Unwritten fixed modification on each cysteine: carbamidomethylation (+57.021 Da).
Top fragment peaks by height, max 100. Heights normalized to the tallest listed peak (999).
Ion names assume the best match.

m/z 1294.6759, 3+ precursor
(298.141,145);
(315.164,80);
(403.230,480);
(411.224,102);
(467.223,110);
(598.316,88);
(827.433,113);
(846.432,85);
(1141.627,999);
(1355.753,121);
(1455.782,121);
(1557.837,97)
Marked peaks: {"403.23": "y4", "1141.63": "y11", "1455.78": "y14", "598.32": "b6", "846.43": "b8", "315.16": "y3-NH3", "467.22": "b5-H2O", "298.14": "int PEA", "411.22": "int PEAL"}
Candidate: EGVQALTFLTDLAEAGALDPEALTTNVPLEQTAVAQGK [about even]

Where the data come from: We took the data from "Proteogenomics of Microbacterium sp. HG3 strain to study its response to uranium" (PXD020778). Sampled organism(s): Microbacterium sp. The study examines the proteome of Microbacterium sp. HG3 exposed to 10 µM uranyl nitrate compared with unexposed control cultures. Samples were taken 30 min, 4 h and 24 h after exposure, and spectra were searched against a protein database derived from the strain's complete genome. The sample: strain: HG3. The digest was prepared with trypsin. Run on Q Exactive HF.